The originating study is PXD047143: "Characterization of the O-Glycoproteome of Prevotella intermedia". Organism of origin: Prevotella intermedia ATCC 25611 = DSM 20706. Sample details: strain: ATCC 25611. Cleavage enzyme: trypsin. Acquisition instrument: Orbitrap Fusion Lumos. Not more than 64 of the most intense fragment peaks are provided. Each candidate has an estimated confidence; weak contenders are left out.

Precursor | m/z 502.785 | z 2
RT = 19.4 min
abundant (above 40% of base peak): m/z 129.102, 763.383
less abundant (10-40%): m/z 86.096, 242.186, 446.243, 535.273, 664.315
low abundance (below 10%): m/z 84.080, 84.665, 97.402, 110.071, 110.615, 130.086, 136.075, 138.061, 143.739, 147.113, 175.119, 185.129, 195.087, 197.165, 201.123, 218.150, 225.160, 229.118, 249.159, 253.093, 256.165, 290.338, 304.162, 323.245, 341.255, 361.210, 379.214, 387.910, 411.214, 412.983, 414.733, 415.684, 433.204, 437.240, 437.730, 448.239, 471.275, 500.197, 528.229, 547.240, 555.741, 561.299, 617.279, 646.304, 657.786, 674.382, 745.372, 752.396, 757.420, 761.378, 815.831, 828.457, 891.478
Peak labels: 147.113 = y1 +K | 448.239 = y4 +EAT | 535.273 = y5 +S | 763.383 = y7 +DL | 242.186 = b2 +KL | 129.102 = y1-H2O | 130.086 = y1-NH3 | 745.372 = y7-H2O | 225.160 = b2-NH3 | 84.080 = immonium K-NH3 | 86.096 = immonium L/I
Best hit: KLDLSEATK
Probability correct: 60%
Other candidates: LKDLSEATK, 35%
Two adjacent residues could be the other way round.
Precursor neutral mass: 1003.555 Da